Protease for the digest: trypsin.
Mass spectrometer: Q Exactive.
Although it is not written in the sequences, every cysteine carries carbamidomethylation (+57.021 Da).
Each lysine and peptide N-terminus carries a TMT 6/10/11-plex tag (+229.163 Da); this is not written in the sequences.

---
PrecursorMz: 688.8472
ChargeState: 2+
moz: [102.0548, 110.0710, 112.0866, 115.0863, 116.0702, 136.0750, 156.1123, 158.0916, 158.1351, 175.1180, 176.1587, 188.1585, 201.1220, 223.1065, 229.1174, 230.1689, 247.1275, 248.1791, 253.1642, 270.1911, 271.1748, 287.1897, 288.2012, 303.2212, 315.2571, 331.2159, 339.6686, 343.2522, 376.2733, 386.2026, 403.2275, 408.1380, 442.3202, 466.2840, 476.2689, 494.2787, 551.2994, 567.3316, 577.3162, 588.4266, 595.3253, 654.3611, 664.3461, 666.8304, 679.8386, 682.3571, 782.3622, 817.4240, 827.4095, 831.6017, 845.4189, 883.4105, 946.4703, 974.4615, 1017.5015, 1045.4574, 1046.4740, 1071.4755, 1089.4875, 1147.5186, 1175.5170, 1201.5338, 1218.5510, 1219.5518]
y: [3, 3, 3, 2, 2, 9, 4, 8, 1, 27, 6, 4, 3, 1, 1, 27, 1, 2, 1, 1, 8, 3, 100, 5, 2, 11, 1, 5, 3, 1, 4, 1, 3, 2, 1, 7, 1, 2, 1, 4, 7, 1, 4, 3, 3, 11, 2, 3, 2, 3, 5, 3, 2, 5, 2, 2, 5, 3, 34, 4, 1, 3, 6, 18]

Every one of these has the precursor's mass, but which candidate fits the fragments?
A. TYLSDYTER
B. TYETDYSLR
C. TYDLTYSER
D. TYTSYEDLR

D; TYTSYEDLR.

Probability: 99%
Assignments:
immonium E: 102.0548
immonium R-NH3: 112.0866
immonium Y: 136.0750
y1-NH3: 158.0916
y1: 175.1180
int(DL-CO): 201.1220
int(DL): 229.1174
intact tag: 230.1689
y2-H2O: 270.1911
y2-NH3: 271.1748
y2: 288.2012
a1: 303.2212
b1: 331.2159
y3-NH3: 386.2026
y3: 403.2275
int(YED): 408.1380
a2: 466.2840
b2-H2O: 476.2689
b2: 494.2787
a3: 567.3316
b3-H2O: 577.3162
b3: 595.3253
a4: 654.3611
b4-H2O: 664.3461
parent-H2O^2: 679.8386
b4: 682.3571
y6: 782.3622
a5: 817.4240
b5-H2O: 827.4095
b5: 845.4189
y7: 883.4105
a6: 946.4703
b6: 974.4615
y8: 1046.4740
b7-H2O: 1071.4755
b7: 1089.4875